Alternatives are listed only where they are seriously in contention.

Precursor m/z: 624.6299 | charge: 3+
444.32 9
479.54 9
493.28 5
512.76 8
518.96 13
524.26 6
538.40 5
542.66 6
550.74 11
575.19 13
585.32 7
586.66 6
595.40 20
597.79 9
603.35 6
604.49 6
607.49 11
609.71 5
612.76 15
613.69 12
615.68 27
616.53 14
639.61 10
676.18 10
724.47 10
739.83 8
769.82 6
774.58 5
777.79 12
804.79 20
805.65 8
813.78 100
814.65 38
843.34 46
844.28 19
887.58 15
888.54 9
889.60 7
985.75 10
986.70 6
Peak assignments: 538.40 y4; 595.40 y5 +G; 724.47 y6 +E; 887.58 y7 +Y; 597.79 y10²⁺ +HAV; 676.18 y12²⁺ +GV; 813.78 y14²⁺ +FQ; 985.75 b9; 575.19 b10²⁺ +Y; 639.61 b11²⁺ +E; 888.54 y7 M+1
Proposed peptide: FVFQGVHAVYEGTM(+15.99)DR - very high
Chemical formula: C84H122N22O25S; Calculated monoisotopic mass: 1870.8672 Da; Mass error: +0.3 ppm; Explained intensity: 37%; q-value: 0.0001; Precursor neutral mass: 1870.868 Da

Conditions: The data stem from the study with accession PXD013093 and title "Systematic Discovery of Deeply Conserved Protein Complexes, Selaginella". Sample: Selaginella moellendorffii. Peptides were produced with trypsin as the protease. What were the spectra measured on? Orbitrap Fusion Lumos. Expect fragment mass errors of up to 0.5 m/z.